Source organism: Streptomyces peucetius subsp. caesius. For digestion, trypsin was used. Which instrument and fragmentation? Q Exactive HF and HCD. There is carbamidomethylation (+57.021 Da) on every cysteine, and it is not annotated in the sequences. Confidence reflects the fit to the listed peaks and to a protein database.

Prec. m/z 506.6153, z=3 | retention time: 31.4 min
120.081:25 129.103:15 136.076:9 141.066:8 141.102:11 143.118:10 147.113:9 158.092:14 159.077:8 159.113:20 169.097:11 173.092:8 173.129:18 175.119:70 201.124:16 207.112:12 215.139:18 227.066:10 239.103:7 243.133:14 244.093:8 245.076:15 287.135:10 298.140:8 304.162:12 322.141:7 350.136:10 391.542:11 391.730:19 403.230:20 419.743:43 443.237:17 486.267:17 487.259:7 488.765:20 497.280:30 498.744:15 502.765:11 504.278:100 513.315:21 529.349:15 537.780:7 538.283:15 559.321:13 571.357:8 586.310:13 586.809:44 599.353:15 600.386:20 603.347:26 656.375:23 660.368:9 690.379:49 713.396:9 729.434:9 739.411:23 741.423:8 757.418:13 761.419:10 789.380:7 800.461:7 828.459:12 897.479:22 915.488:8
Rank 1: IRDTIGTASVTVER, confident, 99%
PTMs: none; Calculated monoisotopic mass: 1516.8209 Da; Matched intensity: 49%; Backbone bonds with an ion: 10 of 13; Neutral mass: 1516.824 Da
Marked peaks:
| m/z | ion |
|---|---|
| 175.119 | y1+ |
| 304.162 | y2+ |
| 403.230 | y3+ |
| 504.278 | y4+ |
| 603.347 | y5+ |
| 690.379 | y6+ |
| 761.419 | y7+ |
| 486.267 | b4+ |
| 599.353 | b5+ |
| 656.375 | b6+ |
| 757.418 | b7+ |
| 828.459 | b8+ |
| 915.488 | b9+ |
| 158.092 | y1-NH3+ |
| 287.135 | y2-NH3+ |
| 739.411 | b7-H2O+ |
| 897.479 | b9-H2O+ |
| 571.357 | a5+ |
| 800.461 | a8+ |
| 141.066 | internal GT-H2O |
| 159.077 | internal GT |
| 173.092 | internal TA |
| 173.129 | internal VT-CO |
| 201.124 | internal VT |
| 215.139 | internal TI |